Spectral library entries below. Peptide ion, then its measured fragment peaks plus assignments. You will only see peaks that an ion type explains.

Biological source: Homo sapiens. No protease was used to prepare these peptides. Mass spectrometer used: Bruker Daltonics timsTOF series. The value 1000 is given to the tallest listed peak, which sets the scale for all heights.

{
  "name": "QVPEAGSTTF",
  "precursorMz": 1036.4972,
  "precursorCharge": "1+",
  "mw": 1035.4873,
  "peaks": [[298.133, 59, "int(PEA)"], [355.155, 59, "int(PEAG)"], [437.204, 16, "y4-H2O"], [442.191, 21, "int(PEAGS)"], [507.240, 16, "b5-H2O"], [508.235, 35, "b5-NH3"], [512.228, 18, "y5"], [525.256, 90, "b5"], [543.239, 48, "int(PEAGST)"], [544.235, 23, "int(PEAGST)+i"], [565.259, 96, "b6-NH3"], [583.275, 123, "y6"], [652.288, 66, "b7-NH3"], [669.310, 58, "b7"], [752.347, 44, "b8-H2O"], [770.365, 86, "b8"], [791.350, 74, "y8-H2O"], [809.363, 1000, "y8"], [853.395, 34, "b9-H2O"], [871.413, 43, "b9"], [1018.477, 217, "prec-H2O"]]
}
Conf.: high, 99%